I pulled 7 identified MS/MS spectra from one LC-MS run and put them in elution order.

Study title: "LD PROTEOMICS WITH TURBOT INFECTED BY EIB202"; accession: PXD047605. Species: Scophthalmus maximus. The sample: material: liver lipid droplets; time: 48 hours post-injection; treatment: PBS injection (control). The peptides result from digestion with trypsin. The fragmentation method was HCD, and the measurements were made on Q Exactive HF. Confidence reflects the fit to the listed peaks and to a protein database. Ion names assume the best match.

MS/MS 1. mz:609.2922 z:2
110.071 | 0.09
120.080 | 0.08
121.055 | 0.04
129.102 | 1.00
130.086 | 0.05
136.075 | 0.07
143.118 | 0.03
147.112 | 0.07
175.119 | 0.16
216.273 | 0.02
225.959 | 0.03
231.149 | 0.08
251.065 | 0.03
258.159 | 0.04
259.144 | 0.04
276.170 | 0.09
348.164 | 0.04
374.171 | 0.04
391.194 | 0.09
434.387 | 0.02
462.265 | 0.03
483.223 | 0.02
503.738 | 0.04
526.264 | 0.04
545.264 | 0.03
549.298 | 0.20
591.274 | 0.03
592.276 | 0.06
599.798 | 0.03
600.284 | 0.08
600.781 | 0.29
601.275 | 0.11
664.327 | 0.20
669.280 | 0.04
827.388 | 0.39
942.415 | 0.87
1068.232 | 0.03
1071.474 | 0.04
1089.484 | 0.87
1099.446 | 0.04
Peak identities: 120.080 (imm(F)), 136.075 (imm(Y)), 175.119 (y1), 258.159 (b2-H2O), 259.144 (b2-NH3), 276.170 (b2), 374.171 (b3-NH3), 391.194 (b3), 462.265 (y4), 549.298 (y5), 600.284 (parent-H2O(2+)), 600.781 (parent-NH3(2+)), 664.327 (y6), 669.280 (b5), 827.388 (y7), 942.415 (y8), 1071.474 (y9-H2O), 1089.484 (y9)
Best hit: KFDYDSSTVR 0.99

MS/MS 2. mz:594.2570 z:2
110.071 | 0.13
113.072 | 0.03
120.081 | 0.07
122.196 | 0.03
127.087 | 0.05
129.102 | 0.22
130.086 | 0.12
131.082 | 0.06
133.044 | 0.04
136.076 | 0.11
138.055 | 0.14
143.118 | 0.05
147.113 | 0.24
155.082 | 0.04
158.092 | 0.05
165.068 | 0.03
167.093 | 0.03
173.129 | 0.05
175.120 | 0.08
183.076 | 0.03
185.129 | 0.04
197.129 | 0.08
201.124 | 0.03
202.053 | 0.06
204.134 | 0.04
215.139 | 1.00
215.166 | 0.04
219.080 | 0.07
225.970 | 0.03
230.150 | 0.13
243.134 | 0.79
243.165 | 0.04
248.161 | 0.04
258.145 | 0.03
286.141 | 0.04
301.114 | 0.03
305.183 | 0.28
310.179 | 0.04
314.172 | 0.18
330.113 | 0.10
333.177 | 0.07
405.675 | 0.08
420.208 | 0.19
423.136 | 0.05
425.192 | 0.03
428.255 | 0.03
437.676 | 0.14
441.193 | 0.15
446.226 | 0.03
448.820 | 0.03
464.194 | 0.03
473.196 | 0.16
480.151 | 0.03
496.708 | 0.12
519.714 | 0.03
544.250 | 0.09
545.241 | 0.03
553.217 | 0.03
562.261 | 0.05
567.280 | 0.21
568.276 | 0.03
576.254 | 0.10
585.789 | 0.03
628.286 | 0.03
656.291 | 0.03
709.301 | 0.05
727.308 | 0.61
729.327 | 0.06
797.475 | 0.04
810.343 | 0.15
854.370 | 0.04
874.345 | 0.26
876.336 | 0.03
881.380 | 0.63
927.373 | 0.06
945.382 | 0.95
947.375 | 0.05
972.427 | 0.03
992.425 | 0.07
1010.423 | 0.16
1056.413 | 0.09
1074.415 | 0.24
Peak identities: 120.081 (imm(F)), 129.102 (y1-H2O), 130.086 (y1-NH3), 133.044 (imm(C(cam))), 147.113 (y1), 215.139 (a2), 219.080 (int AM(+15.99)), 230.150 (y2-H2O), 243.134 (b2), 248.161 (y2), 305.183 (y3), 314.172 (b3), 405.675 (y7-CH4SO(2+)), 420.208 (y4), 423.136 (int C(+57.02)FD), 437.676 (y7(2+)), 441.193 (y8-CH4SO(2+)), 464.194 (y8-H2O(2+)), 473.196 (y8(2+)), 562.261 (parent-CH4SO(2+)), 567.280 (y5), 709.301 (y6-H2O), 727.308 (y6), 810.343 (y7-CH4SO), 874.345 (y7), 881.380 (y8-CH4SO), 927.373 (y8-H2O), 945.382 (y8), 1010.423 (y9-CH4SO), 1056.413 (y9-H2O), 1074.415 (y9)
Best hit: LEAM(+15.99)C(+57.02)FDGTK 0.99

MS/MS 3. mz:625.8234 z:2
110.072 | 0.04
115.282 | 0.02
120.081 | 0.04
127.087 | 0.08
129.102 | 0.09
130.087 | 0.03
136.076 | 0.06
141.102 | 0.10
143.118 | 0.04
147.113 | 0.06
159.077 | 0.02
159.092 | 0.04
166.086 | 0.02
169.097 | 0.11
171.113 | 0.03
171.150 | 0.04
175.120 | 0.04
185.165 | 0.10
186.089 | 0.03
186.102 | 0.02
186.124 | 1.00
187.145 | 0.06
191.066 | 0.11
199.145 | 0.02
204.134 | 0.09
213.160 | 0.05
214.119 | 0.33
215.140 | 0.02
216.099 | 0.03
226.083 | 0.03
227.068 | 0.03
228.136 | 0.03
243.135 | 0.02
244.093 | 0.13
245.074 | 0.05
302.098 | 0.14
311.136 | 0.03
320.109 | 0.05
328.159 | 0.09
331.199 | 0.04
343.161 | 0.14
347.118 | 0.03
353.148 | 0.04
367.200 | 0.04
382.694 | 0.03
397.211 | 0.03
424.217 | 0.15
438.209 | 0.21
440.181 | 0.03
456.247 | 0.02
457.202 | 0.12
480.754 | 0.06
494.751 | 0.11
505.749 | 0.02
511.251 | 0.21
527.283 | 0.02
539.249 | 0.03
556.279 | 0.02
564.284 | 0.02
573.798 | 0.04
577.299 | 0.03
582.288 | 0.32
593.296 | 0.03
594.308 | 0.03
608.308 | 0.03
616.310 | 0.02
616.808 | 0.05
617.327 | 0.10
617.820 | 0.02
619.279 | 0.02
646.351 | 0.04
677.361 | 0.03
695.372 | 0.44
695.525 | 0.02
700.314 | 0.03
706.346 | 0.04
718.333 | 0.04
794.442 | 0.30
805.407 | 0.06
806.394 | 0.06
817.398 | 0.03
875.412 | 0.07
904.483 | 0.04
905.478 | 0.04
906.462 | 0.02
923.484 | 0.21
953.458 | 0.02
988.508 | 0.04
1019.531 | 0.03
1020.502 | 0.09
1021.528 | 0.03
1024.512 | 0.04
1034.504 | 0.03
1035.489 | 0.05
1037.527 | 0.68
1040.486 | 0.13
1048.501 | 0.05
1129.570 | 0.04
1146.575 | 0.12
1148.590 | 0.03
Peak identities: 129.102 (y1-H2O), 130.087 (y1-NH3), 136.076 (imm(Y)), 147.113 (y1), 159.077 (int AS), 185.165 (int VI-CO), 186.124 (a2), 204.134 (y2), 213.160 (int VI), 214.119 (b2), 216.099 (int ASG), 226.083 (int NE-H2O), 244.093 (int NE), 311.136 (b3-NH3), 328.159 (b3), 343.161 (int VNE), 367.200 (y3), 424.217 (y4), 440.181 (b4-NH3), 456.247 (int NEVI), 457.202 (b4), 511.251 (y5), 539.249 (b5-NH3), 564.284 (y6-H2O), 582.288 (y6), 677.361 (y7-H2O), 695.372 (y7), 794.442 (y8), 905.478 (y9-H2O), 906.462 (y9-NH3), 923.484 (y9), 1020.502 (y10-NH3), 1037.527 (y10)
Best hit: NVNEVIASGYGK 0.99

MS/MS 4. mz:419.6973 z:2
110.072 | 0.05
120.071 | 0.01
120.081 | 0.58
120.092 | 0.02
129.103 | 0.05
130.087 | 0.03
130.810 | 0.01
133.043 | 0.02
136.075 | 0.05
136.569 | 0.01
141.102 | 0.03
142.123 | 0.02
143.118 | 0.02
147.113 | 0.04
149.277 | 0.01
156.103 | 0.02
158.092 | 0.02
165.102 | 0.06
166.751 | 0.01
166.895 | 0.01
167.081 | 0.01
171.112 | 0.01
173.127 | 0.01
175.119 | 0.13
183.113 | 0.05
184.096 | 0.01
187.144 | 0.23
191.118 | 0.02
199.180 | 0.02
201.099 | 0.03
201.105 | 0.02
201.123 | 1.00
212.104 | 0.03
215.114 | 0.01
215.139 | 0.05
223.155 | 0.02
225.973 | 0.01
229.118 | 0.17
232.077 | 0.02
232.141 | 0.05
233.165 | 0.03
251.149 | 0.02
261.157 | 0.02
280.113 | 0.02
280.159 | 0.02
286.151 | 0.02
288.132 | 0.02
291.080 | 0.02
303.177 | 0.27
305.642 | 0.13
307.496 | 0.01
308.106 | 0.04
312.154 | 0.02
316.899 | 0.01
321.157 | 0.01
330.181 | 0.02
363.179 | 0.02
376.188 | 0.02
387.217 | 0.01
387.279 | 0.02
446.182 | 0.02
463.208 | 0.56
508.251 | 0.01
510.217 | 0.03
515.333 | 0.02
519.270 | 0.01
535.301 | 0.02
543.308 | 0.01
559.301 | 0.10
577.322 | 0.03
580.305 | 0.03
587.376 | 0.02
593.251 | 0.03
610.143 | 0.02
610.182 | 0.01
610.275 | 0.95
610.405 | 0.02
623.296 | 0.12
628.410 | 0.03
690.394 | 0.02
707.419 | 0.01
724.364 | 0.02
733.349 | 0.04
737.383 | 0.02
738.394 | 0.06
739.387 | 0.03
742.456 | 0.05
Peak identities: 120.081 (imm(F)), 133.043 (imm(C(cam))), 158.092 (y1-NH3), 175.119 (y1), 201.123 (a2), 215.114 (y2-NH3), 229.118 (b2), 232.077 (int C(+57.02)A), 232.141 (y2), 233.165 (int LF-CO), 261.157 (int LF), 280.113 (int FC(+57.02)-CO), 286.151 (y3-NH3), 303.177 (y3), 305.642 (y5(2+)), 308.106 (int FC(+57.02)), 376.188 (b3), 446.182 (y4-NH3), 463.208 (y4), 593.251 (y5-NH3), 610.275 (y5)
Best hit: DLFC(+57.02)AGR 0.95

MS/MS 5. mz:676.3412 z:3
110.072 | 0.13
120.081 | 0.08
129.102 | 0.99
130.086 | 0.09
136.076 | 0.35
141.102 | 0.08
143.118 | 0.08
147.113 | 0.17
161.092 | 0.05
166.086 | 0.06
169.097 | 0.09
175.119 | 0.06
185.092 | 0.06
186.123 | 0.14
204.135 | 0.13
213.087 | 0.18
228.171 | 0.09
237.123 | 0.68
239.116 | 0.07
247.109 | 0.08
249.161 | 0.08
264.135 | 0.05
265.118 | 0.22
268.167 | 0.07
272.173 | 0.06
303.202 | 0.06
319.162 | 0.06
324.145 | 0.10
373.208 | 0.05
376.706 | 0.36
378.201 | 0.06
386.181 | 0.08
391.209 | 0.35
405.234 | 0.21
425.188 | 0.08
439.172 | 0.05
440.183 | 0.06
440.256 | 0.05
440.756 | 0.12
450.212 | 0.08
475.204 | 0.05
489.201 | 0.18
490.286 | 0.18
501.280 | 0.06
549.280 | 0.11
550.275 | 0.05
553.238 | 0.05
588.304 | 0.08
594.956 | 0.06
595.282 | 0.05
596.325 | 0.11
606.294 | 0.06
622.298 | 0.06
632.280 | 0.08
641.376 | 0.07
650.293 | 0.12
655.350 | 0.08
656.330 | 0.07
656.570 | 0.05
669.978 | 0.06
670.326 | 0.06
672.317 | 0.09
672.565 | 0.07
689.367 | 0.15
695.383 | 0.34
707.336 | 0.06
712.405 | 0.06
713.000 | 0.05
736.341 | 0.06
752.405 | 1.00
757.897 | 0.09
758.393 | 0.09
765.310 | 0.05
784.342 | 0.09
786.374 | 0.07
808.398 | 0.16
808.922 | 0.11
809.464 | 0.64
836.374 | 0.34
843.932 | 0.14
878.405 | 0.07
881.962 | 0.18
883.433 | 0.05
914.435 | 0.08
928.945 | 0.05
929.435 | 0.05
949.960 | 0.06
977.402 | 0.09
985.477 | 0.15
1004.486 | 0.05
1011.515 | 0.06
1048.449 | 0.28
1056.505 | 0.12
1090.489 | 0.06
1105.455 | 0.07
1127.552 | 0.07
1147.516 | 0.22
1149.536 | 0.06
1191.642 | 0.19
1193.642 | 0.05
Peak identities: 110.072 (imm(H)), 175.119 (y1), 272.173 (y2), 405.234 (y7(2+)), 489.201 (b10(2+)), 553.238 (b11(2+)), 641.376 (y5), 670.326 (parent-H2O(3+)), 695.383 (y6-NH3), 712.405 (y6), 809.464 (y7), 843.932 (y15(2+)), 878.405 (b17(2+)), 949.960 (y17(2+)), 977.402 (b10), 985.477 (y18(2+)), 1105.455 (b11)
Best hit: GAPDPDTHDAQIPAQQLPR 0.90

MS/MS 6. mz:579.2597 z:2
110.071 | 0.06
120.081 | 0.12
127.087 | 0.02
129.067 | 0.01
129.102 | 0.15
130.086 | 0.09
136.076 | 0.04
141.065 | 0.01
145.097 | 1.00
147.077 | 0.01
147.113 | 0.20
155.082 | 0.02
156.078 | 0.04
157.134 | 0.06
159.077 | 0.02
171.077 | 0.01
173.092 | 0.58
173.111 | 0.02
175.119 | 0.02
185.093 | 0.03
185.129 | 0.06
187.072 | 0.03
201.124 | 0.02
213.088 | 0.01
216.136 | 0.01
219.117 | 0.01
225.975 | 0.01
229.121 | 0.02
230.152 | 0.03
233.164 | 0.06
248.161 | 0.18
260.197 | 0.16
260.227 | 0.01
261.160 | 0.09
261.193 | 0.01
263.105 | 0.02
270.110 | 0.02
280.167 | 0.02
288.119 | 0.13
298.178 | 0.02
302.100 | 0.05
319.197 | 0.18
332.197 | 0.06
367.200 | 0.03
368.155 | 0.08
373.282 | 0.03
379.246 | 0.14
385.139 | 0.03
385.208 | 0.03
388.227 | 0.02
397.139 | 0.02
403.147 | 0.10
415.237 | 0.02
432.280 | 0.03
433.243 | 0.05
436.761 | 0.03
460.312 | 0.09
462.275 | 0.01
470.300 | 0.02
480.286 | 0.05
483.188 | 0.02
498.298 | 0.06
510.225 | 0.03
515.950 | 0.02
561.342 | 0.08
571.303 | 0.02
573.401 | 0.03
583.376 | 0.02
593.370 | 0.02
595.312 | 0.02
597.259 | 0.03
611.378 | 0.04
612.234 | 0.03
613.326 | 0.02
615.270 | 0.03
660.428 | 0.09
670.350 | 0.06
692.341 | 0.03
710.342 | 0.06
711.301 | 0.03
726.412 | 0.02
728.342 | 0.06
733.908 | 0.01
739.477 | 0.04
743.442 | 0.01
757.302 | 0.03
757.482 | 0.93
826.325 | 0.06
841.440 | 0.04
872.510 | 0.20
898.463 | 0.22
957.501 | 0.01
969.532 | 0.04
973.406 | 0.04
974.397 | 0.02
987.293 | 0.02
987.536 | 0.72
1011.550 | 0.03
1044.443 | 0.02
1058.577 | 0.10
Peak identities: 110.071 (imm(H)), 120.081 (imm(F)), 156.078 (y1), 157.134 (a2), 185.129 (b2), 332.197 (b3), 368.155 (y3), 483.188 (y4), 612.234 (y5), 711.301 (y6), 826.325 (y7), 973.406 (y8), 1044.443 (y9)
Best hit: LAFDVEDPDH 0.90

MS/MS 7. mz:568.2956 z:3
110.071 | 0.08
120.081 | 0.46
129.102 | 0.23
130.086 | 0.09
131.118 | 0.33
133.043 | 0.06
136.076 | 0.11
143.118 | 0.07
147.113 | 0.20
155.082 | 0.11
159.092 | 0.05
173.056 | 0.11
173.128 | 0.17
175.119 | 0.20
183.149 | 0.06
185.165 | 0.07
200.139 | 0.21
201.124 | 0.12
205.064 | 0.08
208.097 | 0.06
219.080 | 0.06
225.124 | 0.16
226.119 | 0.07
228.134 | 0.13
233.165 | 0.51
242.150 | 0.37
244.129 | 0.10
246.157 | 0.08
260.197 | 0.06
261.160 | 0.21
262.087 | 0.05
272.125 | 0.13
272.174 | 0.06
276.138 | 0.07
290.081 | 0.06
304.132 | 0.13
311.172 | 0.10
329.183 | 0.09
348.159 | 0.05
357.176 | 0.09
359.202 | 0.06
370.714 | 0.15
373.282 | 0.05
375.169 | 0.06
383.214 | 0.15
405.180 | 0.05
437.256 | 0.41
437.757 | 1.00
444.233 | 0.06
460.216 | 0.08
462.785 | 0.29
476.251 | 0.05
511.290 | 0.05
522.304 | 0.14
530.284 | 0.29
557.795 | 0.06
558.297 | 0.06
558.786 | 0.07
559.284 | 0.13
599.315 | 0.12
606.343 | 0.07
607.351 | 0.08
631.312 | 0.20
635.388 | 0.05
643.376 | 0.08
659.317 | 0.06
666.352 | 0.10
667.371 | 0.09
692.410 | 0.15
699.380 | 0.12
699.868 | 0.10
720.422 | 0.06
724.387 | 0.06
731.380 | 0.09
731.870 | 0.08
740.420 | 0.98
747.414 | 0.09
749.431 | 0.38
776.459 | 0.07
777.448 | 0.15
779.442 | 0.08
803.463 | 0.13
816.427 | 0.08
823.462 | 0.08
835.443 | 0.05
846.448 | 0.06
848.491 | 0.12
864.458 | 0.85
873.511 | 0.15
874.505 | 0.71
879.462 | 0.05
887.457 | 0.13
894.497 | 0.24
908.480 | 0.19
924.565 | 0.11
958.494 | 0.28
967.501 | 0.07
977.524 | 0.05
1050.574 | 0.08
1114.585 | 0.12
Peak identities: 110.071 (imm(H)), 120.081 (imm(F)), 175.119 (y1), 225.124 (b2-NH3), 228.134 (int GVA), 242.150 (b2), 246.157 (y2), 304.132 (int M(+15.99)GV), 311.172 (b3-H2O), 329.183 (b3), 348.159 (int SIM(+15.99)), 370.714 (y6(2+)), 375.169 (int M(+15.99)GVA), 383.214 (y3), 405.180 (int SIM(+15.99)G), 444.233 (y7(2+)), 530.284 (y4), 557.795 (y10(2+)), 558.297 (y10(2+) iso1), 599.315 (y11-CH4SO(2+)), 631.312 (y11(2+)), 643.376 (y5), 731.380 (y13(2+)), 740.420 (y6), 816.427 (b8), 823.462 (y7-CH4SO), 887.457 (y7), 894.497 (y8-CH4SO), 958.494 (y8), 1114.585 (y10)
Best hit: LQSIM(+15.99)GVAM(+15.99)PLFHAR 0.99